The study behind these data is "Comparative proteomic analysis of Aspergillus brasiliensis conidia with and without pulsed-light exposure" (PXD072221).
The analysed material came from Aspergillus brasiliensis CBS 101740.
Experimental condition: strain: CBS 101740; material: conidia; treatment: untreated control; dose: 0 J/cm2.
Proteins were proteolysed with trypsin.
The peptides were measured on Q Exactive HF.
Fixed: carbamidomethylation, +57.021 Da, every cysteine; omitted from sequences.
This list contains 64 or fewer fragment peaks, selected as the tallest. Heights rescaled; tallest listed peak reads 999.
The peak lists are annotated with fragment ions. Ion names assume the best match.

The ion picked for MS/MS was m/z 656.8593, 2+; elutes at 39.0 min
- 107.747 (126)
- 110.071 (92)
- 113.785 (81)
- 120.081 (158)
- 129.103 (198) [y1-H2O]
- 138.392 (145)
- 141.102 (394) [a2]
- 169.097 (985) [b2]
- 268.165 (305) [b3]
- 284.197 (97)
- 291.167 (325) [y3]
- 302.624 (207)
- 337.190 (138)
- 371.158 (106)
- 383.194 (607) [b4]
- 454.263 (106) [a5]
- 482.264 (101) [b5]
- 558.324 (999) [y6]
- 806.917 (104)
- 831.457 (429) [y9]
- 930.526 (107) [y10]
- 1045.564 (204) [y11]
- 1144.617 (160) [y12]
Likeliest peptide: PAVDVSSVPAVSGK
Conf.: 0.90
Other candidates: none close
PTMs: none | Precursor mass error: +0.5 ppm | Matched intensity: 80% | Cleavages seen: 6 of 13 | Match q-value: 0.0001 | Protein: ABC transporter domain-containing protein (ASPBRDRAFT_29354, A0A1L9UKX1) | Location: 2-15 | Protein's organism: Aspergillus brasiliensis | Order not fixed by the main ion series: P1-A2, S6-V8, P9-V11, S12-K14